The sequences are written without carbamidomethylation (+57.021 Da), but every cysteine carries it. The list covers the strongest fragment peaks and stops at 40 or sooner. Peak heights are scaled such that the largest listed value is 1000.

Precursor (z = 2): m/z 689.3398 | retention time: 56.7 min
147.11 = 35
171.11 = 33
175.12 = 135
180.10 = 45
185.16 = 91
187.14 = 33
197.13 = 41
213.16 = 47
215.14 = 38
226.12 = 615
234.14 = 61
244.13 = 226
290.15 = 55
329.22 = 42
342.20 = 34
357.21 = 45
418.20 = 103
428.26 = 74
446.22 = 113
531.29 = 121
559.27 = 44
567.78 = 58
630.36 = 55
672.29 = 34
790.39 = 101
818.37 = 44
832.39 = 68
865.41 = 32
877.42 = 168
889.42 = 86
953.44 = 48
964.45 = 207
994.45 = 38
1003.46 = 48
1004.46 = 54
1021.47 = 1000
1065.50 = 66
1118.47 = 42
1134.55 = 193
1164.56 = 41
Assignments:
175.12,y1
290.15,y2
418.20,y3
531.29,y4
630.36,y5
790.39,y6
877.42,y7
964.45,y8
1021.47,y9
1134.55,y10
567.78,y10++
244.13,b3
357.21,b4
1003.46,y9-H2O
226.12,b3-H2O
329.22,a4
171.11,IG internal
185.16,VI-CO internal
213.16,VI internal
Plausible peptides:
#1 GSVIGSSCVIQDR [confident, 99%]
Monoisotopic mass: 1376.6718 Da
Matched intensity: 76%
Bonds covered: 10 of 12
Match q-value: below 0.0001
Precursor neutral mass: 1376.665 Da
Order taken from the database: G1-V3

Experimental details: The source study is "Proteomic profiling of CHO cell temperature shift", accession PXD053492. Organism: Cricetulus griseus. For digestion, trypsin was used. Data were collected with HCD fragmentation on Orbitrap Eclipse.